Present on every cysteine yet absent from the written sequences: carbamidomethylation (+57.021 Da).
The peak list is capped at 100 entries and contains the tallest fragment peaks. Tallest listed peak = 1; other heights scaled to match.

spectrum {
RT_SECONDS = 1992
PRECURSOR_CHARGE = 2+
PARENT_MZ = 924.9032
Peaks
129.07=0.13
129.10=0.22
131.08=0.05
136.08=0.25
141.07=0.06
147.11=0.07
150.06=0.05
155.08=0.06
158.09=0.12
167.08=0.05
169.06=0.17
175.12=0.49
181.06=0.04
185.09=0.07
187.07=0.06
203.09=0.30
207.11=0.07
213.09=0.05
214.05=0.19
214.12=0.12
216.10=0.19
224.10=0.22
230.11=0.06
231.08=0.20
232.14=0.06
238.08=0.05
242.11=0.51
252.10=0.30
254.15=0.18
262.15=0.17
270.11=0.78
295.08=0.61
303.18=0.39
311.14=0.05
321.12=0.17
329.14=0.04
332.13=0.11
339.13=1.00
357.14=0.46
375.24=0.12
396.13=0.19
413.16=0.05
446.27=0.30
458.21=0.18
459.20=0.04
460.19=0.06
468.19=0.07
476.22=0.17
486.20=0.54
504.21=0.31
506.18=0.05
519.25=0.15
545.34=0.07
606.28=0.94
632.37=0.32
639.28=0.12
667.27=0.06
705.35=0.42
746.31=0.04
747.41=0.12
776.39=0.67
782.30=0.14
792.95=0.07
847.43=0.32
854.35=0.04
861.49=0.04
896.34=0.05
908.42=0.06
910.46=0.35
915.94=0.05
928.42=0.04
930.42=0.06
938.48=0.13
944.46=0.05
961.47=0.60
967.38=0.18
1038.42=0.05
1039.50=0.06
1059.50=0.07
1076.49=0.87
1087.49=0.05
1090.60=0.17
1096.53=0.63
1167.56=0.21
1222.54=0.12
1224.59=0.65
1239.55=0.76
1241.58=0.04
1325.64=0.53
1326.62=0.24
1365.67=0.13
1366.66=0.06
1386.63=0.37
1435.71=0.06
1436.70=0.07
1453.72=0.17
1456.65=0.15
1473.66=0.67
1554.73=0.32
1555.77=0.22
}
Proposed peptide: M[+15.9949]M[+15.9949]TQTGAGEYDSVALSR (90%)
Calculated mass: 1847.8030 Da | Matched intensity: 28% | Taxon: Phaeodactylum tricornutum | Precursor neutral mass: 1847.792 Da | Residues the ladder does not order: none
Fragment assignments:
- y1, 175.12
- y2, 262.15
- y3, 375.24
- y4, 446.27
- y5, 545.34
- y6, 632.37
- y7, 747.41
- y8, 910.46
- y9, 1039.50
- y10, 1096.53
- y11, 1167.56
- y12, 1224.59
- y13, 1325.64
- y14, 1453.72
- y15, 1554.73
- b2, 295.08
- b3, 396.13
- y1-NH3, 158.09
- b2-CH4SO, 231.08
- b3-CH4SO, 332.13
- b4-CH4SO, 460.19
- b4-H2O, 506.18
- b10-CH4SO, 1038.42
- TGA internal, 230.11
- immonium Y, 136.08

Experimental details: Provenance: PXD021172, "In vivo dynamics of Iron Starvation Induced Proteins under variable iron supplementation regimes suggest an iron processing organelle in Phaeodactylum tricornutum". In terms of species, the sample is from Phaeodactylum tricornutum. Recorded for this sample: material: cells. The peptides come from proteins digested with trypsin. What were the spectra measured on? Q Exactive Plus.